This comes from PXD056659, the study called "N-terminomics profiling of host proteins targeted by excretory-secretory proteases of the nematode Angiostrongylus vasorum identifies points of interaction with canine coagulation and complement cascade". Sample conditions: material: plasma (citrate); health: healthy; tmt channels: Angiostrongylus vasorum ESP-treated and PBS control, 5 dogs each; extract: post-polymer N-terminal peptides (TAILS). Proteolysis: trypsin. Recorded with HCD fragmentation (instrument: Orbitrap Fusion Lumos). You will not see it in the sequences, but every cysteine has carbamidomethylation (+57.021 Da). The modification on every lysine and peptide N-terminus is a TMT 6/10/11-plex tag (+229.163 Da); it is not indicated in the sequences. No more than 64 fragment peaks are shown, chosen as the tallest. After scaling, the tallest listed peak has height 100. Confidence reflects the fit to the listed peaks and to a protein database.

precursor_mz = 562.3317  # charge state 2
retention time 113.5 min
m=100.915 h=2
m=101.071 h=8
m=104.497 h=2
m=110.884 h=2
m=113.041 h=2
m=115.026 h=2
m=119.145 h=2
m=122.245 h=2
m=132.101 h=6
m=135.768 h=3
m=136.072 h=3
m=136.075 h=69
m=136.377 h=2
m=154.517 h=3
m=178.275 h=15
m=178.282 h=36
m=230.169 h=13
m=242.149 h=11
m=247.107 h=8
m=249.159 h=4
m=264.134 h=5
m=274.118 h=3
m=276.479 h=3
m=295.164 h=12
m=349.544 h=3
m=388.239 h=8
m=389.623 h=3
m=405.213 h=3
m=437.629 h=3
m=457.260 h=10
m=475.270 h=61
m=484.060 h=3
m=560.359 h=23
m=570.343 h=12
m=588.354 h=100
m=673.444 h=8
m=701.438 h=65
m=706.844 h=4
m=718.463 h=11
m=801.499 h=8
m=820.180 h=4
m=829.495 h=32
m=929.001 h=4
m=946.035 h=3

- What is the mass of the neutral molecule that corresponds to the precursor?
  Result 1122.649 Da; calc: (m/z − 1.00728) × 2.

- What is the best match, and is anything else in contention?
  SASILQYL 99%

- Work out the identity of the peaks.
  101.07  imm. Q
132.10  y1
136.08  imm. Y
230.17  tag ion
242.15  int. LQ
295.16  y2
388.24  b2
405.21  y3-H2O
457.26  b3-H2O
475.27  b3
560.36  a4
570.34  b4-H2O
588.35  b4
673.44  a5
701.44  b5
801.50  a6
829.50  b6

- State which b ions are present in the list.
  b2, b3, b4, b5 and b6.